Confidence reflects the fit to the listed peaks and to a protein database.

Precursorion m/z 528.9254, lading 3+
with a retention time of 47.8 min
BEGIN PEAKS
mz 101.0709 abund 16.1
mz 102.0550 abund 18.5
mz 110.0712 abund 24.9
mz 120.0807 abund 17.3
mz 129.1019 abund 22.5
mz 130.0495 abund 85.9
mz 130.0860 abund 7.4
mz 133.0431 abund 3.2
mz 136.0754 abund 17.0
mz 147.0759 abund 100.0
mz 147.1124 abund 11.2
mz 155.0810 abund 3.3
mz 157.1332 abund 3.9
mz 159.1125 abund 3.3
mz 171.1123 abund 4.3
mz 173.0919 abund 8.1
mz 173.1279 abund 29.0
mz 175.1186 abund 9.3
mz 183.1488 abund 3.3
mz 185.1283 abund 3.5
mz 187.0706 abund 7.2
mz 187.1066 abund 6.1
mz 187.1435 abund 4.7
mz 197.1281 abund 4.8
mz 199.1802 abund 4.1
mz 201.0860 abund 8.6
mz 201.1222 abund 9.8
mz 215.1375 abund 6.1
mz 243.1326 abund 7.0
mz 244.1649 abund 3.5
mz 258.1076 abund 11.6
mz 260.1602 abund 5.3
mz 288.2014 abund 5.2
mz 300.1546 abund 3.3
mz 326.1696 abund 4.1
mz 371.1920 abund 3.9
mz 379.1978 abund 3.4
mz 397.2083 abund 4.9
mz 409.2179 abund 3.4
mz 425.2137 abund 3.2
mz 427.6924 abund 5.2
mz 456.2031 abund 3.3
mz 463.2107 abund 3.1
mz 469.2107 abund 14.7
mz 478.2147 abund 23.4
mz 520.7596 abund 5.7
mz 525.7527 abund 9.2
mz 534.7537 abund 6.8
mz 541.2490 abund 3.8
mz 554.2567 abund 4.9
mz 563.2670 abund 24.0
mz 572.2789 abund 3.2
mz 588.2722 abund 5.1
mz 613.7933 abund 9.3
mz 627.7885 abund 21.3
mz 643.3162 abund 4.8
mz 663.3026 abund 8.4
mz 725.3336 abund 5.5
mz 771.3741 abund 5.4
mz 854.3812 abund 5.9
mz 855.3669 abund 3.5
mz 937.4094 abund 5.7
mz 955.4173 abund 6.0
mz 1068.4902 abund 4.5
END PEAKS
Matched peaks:
147.0759: y1+
130.0495: y1-NH3+
173.1279: a2+
110.0712: H immonium
563.2670: b10++
478.2147: b8++
627.7885: b11++
102.0550: E immonium
136.0754: Y immonium
101.0709: Q immonium
469.2107: b8-H2O++
258.1076: internal GEA
201.1222: b2+
525.7527: b9-H2O++
201.0860: internal EA
663.3026: b12++
173.0919: internal EA-CO
187.0706: internal GE
243.1326: y2-NH3+
534.7537: b9++
215.1375: internal TL
955.4173: b8+
854.3812: b7+
937.4094: b8-H2O+
725.3336: b6+
260.1602: y2+
427.6924: b7++
588.2722: b5+
554.2567: b10-H2O++
197.1281: internal TL-H2O
187.1435: internal TL-CO
1068.4902: b9+
171.1123: internal LG
371.1920: internal LGEA
157.1332: internal AL-CO
185.1283: internal AL
300.1546: internal LGE
572.2789: y10-NH3++
425.2137: b4+
Peptide: SISHYHETLGEALQ (99%)
Formula: C69H105N19O24
Calculated monoisotopic mass: 1583.7580 Da
Share of listed intensity explained: 78%
Protein match: Transmembrane 9 superfamily member 3 (TM9SF3, Q9HD45)
Protein positions: 72-85
Precursor neutral mass: 1583.754 Da
Peptide ends: one end was not made by the enzyme
Order not fixed by the main ion series: S1-I2, S3-H4

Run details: Sampled organism(s): Homo sapiens. Sample conditions: material: cells; treatment: bait: FLAG-S-USP46; extract: tandem affinity purification (anti-FLAG then S-protein). Digestion protease: trypsin. These are HCD spectra acquired on Q Exactive.